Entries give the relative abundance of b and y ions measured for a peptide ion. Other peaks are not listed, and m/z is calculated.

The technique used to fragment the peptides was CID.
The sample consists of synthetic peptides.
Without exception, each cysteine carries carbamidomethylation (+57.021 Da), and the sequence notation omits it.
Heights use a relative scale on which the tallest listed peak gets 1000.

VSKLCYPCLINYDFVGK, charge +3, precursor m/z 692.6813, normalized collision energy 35
- pic 204.13 intensité 30 = y2
- pic 294.66 intensité 10 = b5++
- pic 303.20 intensité 30 = y3
- pic 315.20 intensité 30 = b3
- pic 364.68 intensité 10 = y6++
- pic 376.19 intensité 20 = b6++
- pic 421.71 intensité 40 = y7++
- pic 424.72 intensité 10 = b7++
- pic 428.29 intensité 30 = b4
- pic 450.27 intensité 60 = y4
- pic 478.25 intensité 130 = y8++
- pic 504.74 intensité 180 = b8++
- pic 534.79 intensité 70 = y9++
- pic 561.28 intensité 430 = b9++
- pic 565.30 intensité 390 = y5
- pic 588.32 intensité 170 = b5
- pic 614.81 intensité 30 = y10++
- pic 617.82 intensité 240 = b10++
- pic 663.33 intensité 890 = y11++
- pic 674.84 intensité 420 = b11++
- pic 728.36 intensité 290 = y6
- pic 744.86 intensité 330 = y12++
- pic 751.38 intensité 430 = b6
- pic 756.37 intensité 80 = b12++
- pic 813.89 intensité 30 = b13++
- pic 824.88 intensité 30 = y13++
- pic 842.40 intensité 1000 = y7
- pic 848.43 intensité 20 = b7
- pic 881.42 intensité 40 = y14++
- pic 887.42 intensité 40 = b14++
- pic 936.95 intensité 160 = b15++
- pic 945.47 intensité 150 = y15++
- pic 955.49 intensité 440 = y8
- pic 965.47 intensité 30 = b16++
- pic 988.98 intensité 70 = y16++
- pic 1008.46 intensité 60 = b8
- pic 1068.57 intensité 130 = y9
- pic 1121.55 intensité 130 = b9
- pic 1228.60 intensité 30 = y10
- pic 1234.63 intensité 20 = b10
- pic 1325.66 intensité 20 = y11

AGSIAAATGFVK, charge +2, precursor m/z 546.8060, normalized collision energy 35
- pic 216.10 intensité 34 = b3
- pic 246.18 intensité 57 = y2
- pic 311.68 intensité 46 = y6++
- pic 329.18 intensité 126 = b4
- pic 347.20 intensité 11 = y7++
- pic 382.72 intensité 287 = y8++
- pic 393.25 intensité 161 = y3
- pic 400.22 intensité 264 = b5
- pic 439.26 intensité 57 = y9++
- pic 450.27 intensité 345 = y4
- pic 471.26 intensité 230 = b6
- pic 482.78 intensité 172 = y10++
- pic 511.29 intensité 161 = y11++
- pic 542.29 intensité 23 = b7
- pic 551.32 intensité 46 = y5
- pic 622.36 intensité 563 = y6
- pic 643.34 intensité 184 = b8
- pic 693.39 intensité 816 = y7
- pic 700.36 intensité 793 = b9
- pic 764.43 intensité 1000 = y8
- pic 847.43 intensité 103 = b10
- pic 877.51 intensité 92 = y9
- pic 946.50 intensité 253 = b11
- pic 964.55 intensité 34 = y10

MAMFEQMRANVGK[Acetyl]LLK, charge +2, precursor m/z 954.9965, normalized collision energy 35
- pic 334.13 intensité 50 = b3
- pic 373.28 intensité 160 = y3
- pic 442.78 intensité 30 = y8++
- pic 481.19 intensité 80 = b4
- pic 513.22 intensité 30 = b8++
- pic 520.83 intensité 90 = y9++
- pic 543.39 intensité 120 = y4
- pic 548.74 intensité 20 = b9++
- pic 586.35 intensité 50 = y10++
- pic 600.41 intensité 580 = y5
- pic 605.76 intensité 90 = b10++
- pic 610.24 intensité 80 = b5
- pic 650.38 intensité 390 = y11++
- pic 655.30 intensité 60 = b11++
- pic 683.81 intensité 210 = b12++
- pic 699.48 intensité 270 = y6
- pic 714.90 intensité 100 = y12++
- pic 738.29 intensité 130 = b6
- pic 768.86 intensité 860 = b13++
- pic 788.44 intensité 290 = y13++
- pic 813.52 intensité 230 = y7
- pic 825.40 intensité 120 = b14++
- pic 853.96 intensité 310 = y14++
- pic 869.34 intensité 160 = b7
- pic 881.94 intensité 130 = b15++
- pic 884.56 intensité 370 = y8
- pic 889.48 intensité 140 = y15++
- pic 1025.44 intensité 450 = b8
- pic 1040.66 intensité 390 = y9
- pic 1096.47 intensité 240 = b9
- pic 1171.70 intensité 240 = y10
- pic 1210.52 intensité 490 = b10
- pic 1299.76 intensité 210 = y11
- pic 1309.58 intensité 1000 = b11
- pic 1366.61 intensité 300 = b12
- pic 1428.80 intensité 160 = y12
- pic 1536.71 intensité 550 = b13
- pic 1575.87 intensité 120 = y13
- pic 1649.80 intensité 460 = b14
- pic 1706.91 intensité 30 = y14
- pic 1762.88 intensité 270 = b15

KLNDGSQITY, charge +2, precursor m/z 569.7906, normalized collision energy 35
- pic 182.08 intensité 230 = y1
- pic 242.19 intensité 30 = b2
- pic 264.64 intensité 50 = b5++
- pic 283.13 intensité 640 = y2
- pic 356.23 intensité 40 = b3
- pic 396.21 intensité 70 = y3
- pic 428.73 intensité 80 = b8++
- pic 471.26 intensité 120 = b4
- pic 479.25 intensité 860 = b9++
- pic 524.27 intensité 120 = y4
- pic 528.28 intensité 30 = b5
- pic 611.30 intensité 20 = y5
- pic 615.31 intensité 110 = b6
- pic 668.33 intensité 30 = y6
- pic 743.37 intensité 160 = b7
- pic 783.35 intensité 40 = y7
- pic 856.45 intensité 1000 = b8
- pic 897.39 intensité 50 = y8
- pic 957.50 intensité 740 = b9
- pic 1010.48 intensité 20 = y9

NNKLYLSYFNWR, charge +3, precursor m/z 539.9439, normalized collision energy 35
- pic 175.12 intensité 20 = y1
- pic 229.09 intensité 30 = b2
- pic 311.66 intensité 200 = y4++
- pic 357.19 intensité 30 = b3
- pic 361.20 intensité 100 = y2
- pic 373.71 intensité 140 = b6++
- pic 393.19 intensité 300 = y5++
- pic 417.23 intensité 240 = b7++
- pic 436.71 intensité 320 = y6++
- pic 470.27 intensité 40 = b4
- pic 475.24 intensité 450 = y3
- pic 493.25 intensité 70 = y7++
- pic 498.76 intensité 410 = b8++
- pic 572.30 intensité 170 = b9++
- pic 574.78 intensité 30 = y8++
- pic 622.31 intensité 1000 = y4
- pic 629.32 intensité 40 = b10++
- pic 631.32 intensité 20 = y9++
- pic 633.34 intensité 130 = b5
- pic 695.37 intensité 100 = y10++
- pic 722.36 intensité 40 = b11++
- pic 746.42 intensité 230 = b6
- pic 752.39 intensité 30 = y11++
- pic 785.37 intensité 250 = y5
- pic 833.45 intensité 180 = b7
- pic 872.40 intensité 190 = y6
- pic 996.51 intensité 90 = b8

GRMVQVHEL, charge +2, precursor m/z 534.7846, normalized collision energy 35
- pic 249.14 intensité 20 = y4++
- pic 261.14 intensité 10 = y2
- pic 336.19 intensité 20 = b6++
- pic 362.70 intensité 10 = y6++
- pic 398.20 intensité 160 = y3
- pic 404.72 intensité 550 = b7++
- pic 444.24 intensité 30 = b4
- pic 469.24 intensité 1000 = b8++
- pic 497.27 intensité 50 = y4
- pic 506.27 intensité 40 = y8++
- pic 572.30 intensité 90 = b5
- pic 625.33 intensité 10 = y5
- pic 671.37 intensité 340 = b6
- pic 808.42 intensité 180 = b7
- pic 855.44 intensité 20 = y7

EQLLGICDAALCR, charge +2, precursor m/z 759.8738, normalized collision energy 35
- pic 258.11 intensité 40 = b2
- pic 335.15 intensité 110 = y2
- pic 353.17 intensité 300 = y6++
- pic 371.19 intensité 80 = b3
- pic 448.23 intensité 210 = y3
- pic 484.28 intensité 60 = b4
- pic 519.27 intensité 180 = y4
- pic 541.30 intensité 40 = b5
- pic 574.78 intensité 110 = y10++
- pic 590.31 intensité 100 = y5
- pic 631.32 intensité 100 = y11++
- pic 654.38 intensité 120 = b6
- pic 695.35 intensité 10 = y12++
- pic 705.33 intensité 150 = y6
- pic 814.41 intensité 30 = b7
- pic 865.37 intensité 970 = y7
- pic 929.44 intensité 30 = b8
- pic 978.45 intensité 170 = y8
- pic 1000.48 intensité 50 = b9
- pic 1035.47 intensité 1000 = y9
- pic 1071.51 intensité 60 = b10
- pic 1148.56 intensité 230 = y10
- pic 1184.60 intensité 40 = b11
- pic 1261.64 intensité 90 = y11
- pic 1344.63 intensité 20 = b12